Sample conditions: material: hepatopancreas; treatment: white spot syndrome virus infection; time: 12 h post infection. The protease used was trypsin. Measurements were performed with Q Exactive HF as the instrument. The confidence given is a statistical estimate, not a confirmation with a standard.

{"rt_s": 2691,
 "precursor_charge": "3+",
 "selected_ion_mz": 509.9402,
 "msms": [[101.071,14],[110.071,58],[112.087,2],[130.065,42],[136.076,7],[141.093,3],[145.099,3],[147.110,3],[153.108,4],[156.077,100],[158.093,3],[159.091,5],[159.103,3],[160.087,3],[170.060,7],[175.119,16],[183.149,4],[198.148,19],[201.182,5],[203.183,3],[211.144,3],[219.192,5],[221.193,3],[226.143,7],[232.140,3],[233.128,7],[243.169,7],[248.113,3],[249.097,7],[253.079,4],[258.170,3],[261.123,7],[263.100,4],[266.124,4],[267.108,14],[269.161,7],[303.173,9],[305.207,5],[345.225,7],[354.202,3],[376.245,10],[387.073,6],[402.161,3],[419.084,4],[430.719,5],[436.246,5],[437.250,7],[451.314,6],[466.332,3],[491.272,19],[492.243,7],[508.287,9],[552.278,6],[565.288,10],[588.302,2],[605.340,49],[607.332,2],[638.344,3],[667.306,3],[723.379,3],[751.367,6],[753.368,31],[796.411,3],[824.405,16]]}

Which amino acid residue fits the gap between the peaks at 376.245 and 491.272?
The gap is 115.027, which matches aspartate (D), residue mass 115.027.

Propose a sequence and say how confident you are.
1. [iTRAQ8plex]-ADFDAVPYLGR	0.99

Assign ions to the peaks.
ion	m/z
imm. R-NH3	112.087
imm. Y	136.076
y1-NH3	158.093
y1	175.119
y2	232.140
y5(2+)	303.173
y3	345.225
b1	376.245
b2	491.272
y4	508.287
y5	605.340
b3	638.344
b4	753.368
a5	796.411
b5	824.405

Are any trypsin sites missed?
Zero.